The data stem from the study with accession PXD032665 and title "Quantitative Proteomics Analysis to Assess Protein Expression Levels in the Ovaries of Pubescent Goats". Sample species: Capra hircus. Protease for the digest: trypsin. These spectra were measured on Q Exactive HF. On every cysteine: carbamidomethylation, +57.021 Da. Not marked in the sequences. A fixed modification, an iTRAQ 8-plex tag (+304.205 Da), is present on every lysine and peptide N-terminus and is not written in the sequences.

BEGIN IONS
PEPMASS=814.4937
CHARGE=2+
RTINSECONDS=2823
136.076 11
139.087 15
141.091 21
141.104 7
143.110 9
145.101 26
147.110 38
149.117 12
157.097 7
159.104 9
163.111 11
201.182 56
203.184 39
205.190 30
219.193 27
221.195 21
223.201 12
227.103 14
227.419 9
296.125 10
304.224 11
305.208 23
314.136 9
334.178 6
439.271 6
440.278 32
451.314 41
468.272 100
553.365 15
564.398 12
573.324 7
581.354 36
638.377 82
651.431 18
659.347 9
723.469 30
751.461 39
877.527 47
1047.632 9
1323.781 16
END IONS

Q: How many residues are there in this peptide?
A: 9 residues.

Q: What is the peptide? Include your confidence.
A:
#1 YLGLPESLK - 99%

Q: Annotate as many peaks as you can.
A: 451.314 = y1 | 564.398 = y2 | 651.431 = y3 | 877.527 = y5 | 439.271 = y5^2 | 1047.632 = y7 | 468.272 = b1 | 581.354 = b2 | 638.377 = b3 | 751.461 = b4 | 440.278 = a1 | 553.365 = a2 | 723.469 = a4 | 227.103 = int(PE) | 136.076 = Y immonium | 305.208 = cleaved tag

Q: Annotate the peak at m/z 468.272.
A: The ion at m/z 468.272 is b1, corresponding to the first residue (Y), charge 1+.

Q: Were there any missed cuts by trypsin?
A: It has none.